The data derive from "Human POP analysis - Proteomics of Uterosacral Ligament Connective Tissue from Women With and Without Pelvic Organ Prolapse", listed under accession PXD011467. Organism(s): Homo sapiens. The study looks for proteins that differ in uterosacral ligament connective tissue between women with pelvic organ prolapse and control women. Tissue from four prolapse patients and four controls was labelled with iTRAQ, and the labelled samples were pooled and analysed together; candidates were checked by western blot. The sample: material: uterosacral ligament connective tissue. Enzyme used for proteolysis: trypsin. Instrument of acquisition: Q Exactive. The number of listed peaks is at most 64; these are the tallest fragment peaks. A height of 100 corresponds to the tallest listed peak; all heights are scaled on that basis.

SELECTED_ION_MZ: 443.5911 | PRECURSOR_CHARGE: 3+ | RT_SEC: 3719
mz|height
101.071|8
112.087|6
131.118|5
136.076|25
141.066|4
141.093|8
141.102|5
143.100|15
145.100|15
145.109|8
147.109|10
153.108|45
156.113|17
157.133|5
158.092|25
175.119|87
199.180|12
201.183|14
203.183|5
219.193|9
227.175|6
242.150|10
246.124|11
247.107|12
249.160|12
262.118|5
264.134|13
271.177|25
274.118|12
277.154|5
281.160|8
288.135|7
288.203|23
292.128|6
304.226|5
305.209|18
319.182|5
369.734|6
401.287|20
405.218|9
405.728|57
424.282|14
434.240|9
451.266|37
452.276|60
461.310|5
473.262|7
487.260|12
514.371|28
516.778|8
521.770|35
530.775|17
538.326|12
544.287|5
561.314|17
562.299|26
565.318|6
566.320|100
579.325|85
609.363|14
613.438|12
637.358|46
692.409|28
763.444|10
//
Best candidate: (itraq8)-FNALQYLR
Reliability: almost certain
Other possibilities: -
Modifications: an iTRAQ 8-plex tag on the N-terminus; Elemental formula: C55[13C]7H97N16[15N]O15; Intensity explained: 59%; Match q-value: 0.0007; Organism: Homo sapiens; Precursor neutral mass: 1327.751 Da; Residues whose order the peaks leave open: none
Ions assigned:
101.071 imm Q
112.087 imm R-17
136.076 imm Y
158.092 y1-17
175.119 y1
242.150 int(LQ)
249.160 int(YL-28)
264.134 int(QY-28)
271.177 y2-17
277.154 int(YL)
288.203 y2
292.128 int(QY)
424.282 a1
434.240 y3-17
451.266 y3
452.276 b1
538.326 a2
561.314 y4-18
562.299 y4-17
566.320 b2
579.325 y4
609.363 a3
637.358 b3
692.409 y5
763.444 y6